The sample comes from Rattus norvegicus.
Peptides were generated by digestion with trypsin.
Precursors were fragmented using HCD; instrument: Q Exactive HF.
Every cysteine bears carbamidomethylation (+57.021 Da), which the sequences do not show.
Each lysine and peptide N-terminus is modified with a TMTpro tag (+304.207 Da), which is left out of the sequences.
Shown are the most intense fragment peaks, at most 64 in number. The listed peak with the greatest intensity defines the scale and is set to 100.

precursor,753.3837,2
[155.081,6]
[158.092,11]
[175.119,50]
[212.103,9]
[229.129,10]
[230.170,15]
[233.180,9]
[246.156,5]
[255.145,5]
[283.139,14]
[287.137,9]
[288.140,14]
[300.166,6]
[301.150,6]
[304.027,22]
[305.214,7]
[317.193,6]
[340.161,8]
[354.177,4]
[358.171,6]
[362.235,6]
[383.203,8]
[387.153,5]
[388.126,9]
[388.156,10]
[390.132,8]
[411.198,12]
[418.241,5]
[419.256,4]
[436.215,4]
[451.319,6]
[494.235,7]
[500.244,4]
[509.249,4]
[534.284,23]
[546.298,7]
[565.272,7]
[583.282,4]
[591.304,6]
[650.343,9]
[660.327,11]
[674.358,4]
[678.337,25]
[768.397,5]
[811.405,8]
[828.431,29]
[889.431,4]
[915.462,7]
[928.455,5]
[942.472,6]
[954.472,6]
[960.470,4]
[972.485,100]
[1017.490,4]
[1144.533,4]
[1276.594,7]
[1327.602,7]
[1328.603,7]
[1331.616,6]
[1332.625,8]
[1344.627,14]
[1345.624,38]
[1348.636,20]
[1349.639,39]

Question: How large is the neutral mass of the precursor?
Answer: (m/z − 1.00728) × 2 = 1504.753 Da.

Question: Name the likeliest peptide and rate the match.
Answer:
1) GGDGSPGGAGATAAR: 99%

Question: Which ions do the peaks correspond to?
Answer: 155.081 (int PG), 158.092 (y1-NH3), 175.119 (y1), 212.103 (int PGG), 229.129 (y2-NH3), 246.156 (y2), 283.139 (int PGGA), 300.166 (y3-NH3), 301.150 (int AGAT), 305.214 (cleaved tag), 317.193 (y3), 340.161 (int PGGAG), 362.235 (b1), 411.198 (int PGGAGA), 418.241 (y4), 419.256 (b2), 534.284 (b3), 546.298 (y6), 591.304 (b4), 650.343 (a5), 660.327 (b5-H2O), 674.358 (y8), 678.337 (b5), 811.405 (y10-NH3), 828.431 (y10), 889.431 (b8), 915.462 (y11), 954.472 (y12-H2O), 960.470 (b9), 972.485 (y12), 1017.490 (b10), 1144.533 (y14)